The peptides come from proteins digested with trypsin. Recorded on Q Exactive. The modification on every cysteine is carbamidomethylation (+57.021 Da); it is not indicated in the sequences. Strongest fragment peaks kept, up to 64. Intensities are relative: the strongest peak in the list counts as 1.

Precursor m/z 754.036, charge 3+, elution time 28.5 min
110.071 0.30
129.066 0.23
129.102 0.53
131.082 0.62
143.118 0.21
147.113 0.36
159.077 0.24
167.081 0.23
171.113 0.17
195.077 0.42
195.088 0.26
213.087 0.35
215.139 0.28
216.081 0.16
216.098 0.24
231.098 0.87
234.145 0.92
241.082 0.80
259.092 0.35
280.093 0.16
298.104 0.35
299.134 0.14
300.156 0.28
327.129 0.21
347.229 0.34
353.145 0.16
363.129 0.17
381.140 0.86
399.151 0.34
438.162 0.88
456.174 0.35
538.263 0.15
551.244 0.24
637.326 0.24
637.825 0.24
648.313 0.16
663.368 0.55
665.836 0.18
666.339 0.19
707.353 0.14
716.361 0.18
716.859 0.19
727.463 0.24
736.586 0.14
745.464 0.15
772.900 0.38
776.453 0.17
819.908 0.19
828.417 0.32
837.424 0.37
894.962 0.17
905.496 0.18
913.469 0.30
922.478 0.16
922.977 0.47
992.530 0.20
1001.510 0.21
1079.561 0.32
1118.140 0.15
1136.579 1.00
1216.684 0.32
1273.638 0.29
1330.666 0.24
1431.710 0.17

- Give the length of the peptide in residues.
  The peptide has 22 residues.

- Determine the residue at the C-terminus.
  Lysine, written K.

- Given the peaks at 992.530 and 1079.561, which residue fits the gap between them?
  The observed gap, 87.031, agrees with the residue mass of serine (S), 87.032.

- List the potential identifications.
  #1 EEGTGLELTGHGSSEITNTLSK (0.99)

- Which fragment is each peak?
  - y1+, 147.113
- y2+, 234.145
- y3+, 347.229
- y6+, 663.368
- y7+, 776.453
- y8+, 905.496
- y9+, 992.530
- y10+, 1079.561
- y11+, 1136.579
- y12+, 1273.638
- y12++, 637.326
- y13+, 1330.666
- y13++, 665.836
- y14+, 1431.710
- y14++, 716.361
- y15++, 772.900
- y16++, 837.424
- y18++, 922.478
- y20++, 1001.510
- b2+, 259.092
- y1-H2O+, 129.102
- y14-H2O++, 707.353
- y16-H2O++, 828.417
- y18-H2O++, 913.469
- b2-H2O+, 241.082
- b3-H2O+, 298.104
- b4-H2O+, 399.151
- b5-H2O+, 456.174
- a2+, 231.098
- internal GT-CO, 131.082
- internal GL-CO, 143.118
- internal GT, 159.077
- internal GL, 171.113
- internal GH, 195.088
- internal LT, 215.139
- internal TN, 216.098
- internal GLE, 300.156
- Imm-H, 110.071
- y12++ iso1, 637.825
- y13++ iso1, 666.339
- y14++ iso1, 716.859

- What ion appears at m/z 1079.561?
  The peak at m/z 1079.561 is y10+: the last 10 residues (SSEITNTLSK), charge 1+.

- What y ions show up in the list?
  y1, y2, y3, y6, y7, y8, y9, y10, y11, y12, y13, y14, y15, y16, y18 and y20.

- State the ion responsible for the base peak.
  The peak at m/z 1136.579 is assigned to y11+, which represents the last 11 residues (GSSEITNTLSK), charge 1+.